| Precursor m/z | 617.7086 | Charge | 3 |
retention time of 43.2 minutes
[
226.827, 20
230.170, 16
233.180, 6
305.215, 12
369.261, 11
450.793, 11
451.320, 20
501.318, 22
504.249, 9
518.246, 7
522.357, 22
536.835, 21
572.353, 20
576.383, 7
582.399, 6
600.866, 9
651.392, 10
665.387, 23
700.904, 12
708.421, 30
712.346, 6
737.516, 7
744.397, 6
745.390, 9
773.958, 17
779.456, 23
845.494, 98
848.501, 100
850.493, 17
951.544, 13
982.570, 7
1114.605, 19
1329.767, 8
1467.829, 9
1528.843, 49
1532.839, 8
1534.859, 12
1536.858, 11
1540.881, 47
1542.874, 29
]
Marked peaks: 305.215 tag ion, 369.261 b1²⁺, 450.793 b2²⁺, 451.320 y1, 501.318 b3²⁺, 522.357 y2, 536.835 b4²⁺, 572.353 b5²⁺, 600.866 b6²⁺, 665.387 b7²⁺, 700.904 b8²⁺, 708.421 y4, 737.516 b1, 779.456 y5, 850.493 y6, 951.544 y7, 1114.605 y8, 1329.767 b7
Interpretation: (+304.21)-K(+304.21)YTAAGEAK(+304.21)
Assignment confidence: 0.99
Formula: C65[13C]21H142N14[15N]6O23 | Mass error: -2.4 ppm | Backbone bonds with an ion: 8 of 8 | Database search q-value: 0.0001 | Source protein: Urocanate hydratase (hutU, Q6MJM2) | Residues: 225-233 | Precursor neutral mass: 1850.104 Da

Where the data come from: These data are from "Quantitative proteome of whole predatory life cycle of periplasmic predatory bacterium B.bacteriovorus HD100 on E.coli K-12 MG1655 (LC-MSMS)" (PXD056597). The material is from Bdellovibrio bacteriovorus HD100. Sample details: strain: HD100 and K-12 MG1655; material: cell pellet; genotype: wild type; medium: Ca/HEPES buffer. The enzyme used for digestion was trypsin. Acquisition was done on Orbitrap Fusion Lumos.